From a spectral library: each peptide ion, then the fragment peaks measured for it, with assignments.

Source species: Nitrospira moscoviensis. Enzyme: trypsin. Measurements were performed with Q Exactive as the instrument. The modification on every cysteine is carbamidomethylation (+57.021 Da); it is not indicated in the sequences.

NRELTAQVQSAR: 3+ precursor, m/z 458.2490
99.081	83	?
101.072	480	imm Q
110.072	68	?
112.087	58	imm R-17
115.087	59	?
116.071	47	?
129.066	73	?
129.103	175	?
136.076	51	?
145.097	84	int TA-28
158.093	189	y1-17
173.093	92	int TA
175.119	527	y1
182.129	52	?
183.113	170	?
186.124	56	?
200.103	167	int AQ
200.140	72	int QV-28
211.107	87	?
222.122	102	y4-18^2
228.134	113	int QV
229.129	97	y2-17
246.156	136	y2
254.125	126	b2-17
271.152	130	b2
284.664	50	?
298.662	97	b5-18^2
307.667	62	b5^2
316.162	108	y3-17
320.182	89	?
333.188	589	y3
334.186	107	?
335.686	89	y6-18^2
343.188	46	b6^2
372.199	63	a3
383.165	60	b3-17
400.194	322	b3
426.208	75	?
443.237	165	y4-18
444.221	295	y4-17
461.247	999	y4
485.284	124	a4
513.279	315	b4
517.309	151	?
560.316	777	y5
570.297	143	?
586.333	104	a5
596.316	509	b5-18
613.348	54	?
614.328	415	b5
616.379	118	?
641.343	56	?
657.369	212	a6
667.354	58	b6-18
671.349	293	y6-17
685.364	371	b6
688.375	233	y6
702.391	88	?
742.386	73	y7-17
759.412	66	y7
785.428	152	a7
786.487	174	?
813.422	499	b7
884.500	59	?
Assignment confidence: very high, 99%

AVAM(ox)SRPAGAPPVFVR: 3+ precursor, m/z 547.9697
115.087	59	?
120.081	156	imm F
129.103	226	?
130.086	80	?
136.076	270	?
138.055	51	?
141.102	74	int PA-28
143.118	999	a2
147.112	104	?
155.082	39	?
155.118	35	?
157.134	44	?
159.077	67	?
167.081	36	?
169.098	50	int PA
169.134	41	int PV-28
171.113	307	b2
173.128	76	?
175.119	326	y1
184.170	83	?
185.092	34	?
197.129	34	int PV
200.140	37	?
204.135	64	?
214.118	36	?
215.139	55	?
226.120	54	int PAG
242.113	52	?
242.150	70	b3
245.129	34	?
246.134	54	?
249.159	56	?
257.161	55	y2-17
261.156	98	?
277.156	42	?
309.193	101	y5^2
313.187	36	?
357.719	180	y6^2
398.217	48	?
421.259	59	y3
489.263	36	?
509.283	55	?
520.326	57	y4
617.379	346	y5
627.362	46	y12^2
627.867	53	y12^2 iso1
655.864	34	?
666.375	40	?
668.883	60	?
694.373	56	?
704.398	336	y14-64^2
714.431	225	y6
722.404	41	?
730.370	38	?
736.395	142	y14^2
758.364	143	?
836.142	43	?
836.463	76	?
837.486	45	?
851.445	72	?
864.465	79	b10-64
900.475	46	a10
928.473	66	b10
1010.580	146	y10
Assignment confidence: very high, 99%

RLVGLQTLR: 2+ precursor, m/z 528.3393
74.061	102	imm T
84.045	74	imm Q-17
84.082	148	?
85.029	999	?
86.097	528	imm L/I
91.040	73	?
97.029	193	?
99.045	37	?
100.113	301	?
101.072	88	imm Q
102.092	157	?
109.029	66	?
110.072	159	?
112.087	128	imm R-17
115.087	83	?
116.071	66	?
120.081	103	?
127.039	489	?
129.103	192	?
130.087	57	?
136.076	414	?
140.082	74	?
145.050	984	?
147.113	76	?
156.114	33	?
157.109	157	y1-18
158.093	118	y1-17
163.060	281	?
173.128	57	?
175.119	575	y1
183.150	90	?
185.093	44	?
187.144	56	?
197.130	33	?
207.115	32	?
211.145	86	?
212.104	36	?
215.140	52	?
225.172	134	?
230.081	58	?
233.092	61	?
253.167	56	b2-17
271.179	44	y2-17
283.145	34	?
340.063	42	?
372.226	39	y3-17
426.283	40	b4
506.325	59	?
519.334	40	precursor-18^2
519.826	337	precursor-17^2
539.367	82	b5
650.402	34	b6-17
667.424	98	b6
687.417	99	y6
740.477	44	a7
743.443	118	?
751.451	54	b7-17
768.470	89	b7
786.482	132	y7
853.561	85	a8
881.561	37	b8
882.552	33	y8-17
899.572	136	y8
996.618	65	?
Assignment confidence: very high, 99%